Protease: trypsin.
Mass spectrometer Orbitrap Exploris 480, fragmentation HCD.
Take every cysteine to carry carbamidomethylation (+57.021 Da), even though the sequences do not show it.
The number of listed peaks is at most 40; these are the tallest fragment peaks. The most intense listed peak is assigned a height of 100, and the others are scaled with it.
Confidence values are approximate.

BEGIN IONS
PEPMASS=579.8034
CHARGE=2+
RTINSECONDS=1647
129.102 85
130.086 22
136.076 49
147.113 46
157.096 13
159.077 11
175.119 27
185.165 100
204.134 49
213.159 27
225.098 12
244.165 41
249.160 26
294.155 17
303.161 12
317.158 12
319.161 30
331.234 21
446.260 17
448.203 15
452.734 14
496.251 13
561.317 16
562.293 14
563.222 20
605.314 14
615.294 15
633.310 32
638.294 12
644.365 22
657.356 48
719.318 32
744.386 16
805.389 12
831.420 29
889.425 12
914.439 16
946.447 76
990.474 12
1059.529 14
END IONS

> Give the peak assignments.
185.165 -> a2, 129.102 -> y1-H2O, 946.447 -> y9, 657.356 -> y6, 147.113 -> y1, 831.420 -> y8, 213.159 -> b2, 130.086 -> y1-NH3, 331.234 -> y3, 446.260 -> y4, 744.386 -> y7, 1059.529 -> y10

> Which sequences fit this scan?
VLDSSPNDAIK
Reliability: high
Could also be: none in contention

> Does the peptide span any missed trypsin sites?
Count: 0.

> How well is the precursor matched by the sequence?
The m/z should be 579.8037 in theory, so the error is -0.5 ppm.

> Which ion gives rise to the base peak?
Peak at m/z 185.165, assigned a2: the first 2 residues (VL), charge 1+, minus CO.

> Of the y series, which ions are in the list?
y1, y3, y4, y6, y7, y8, y9 and y10.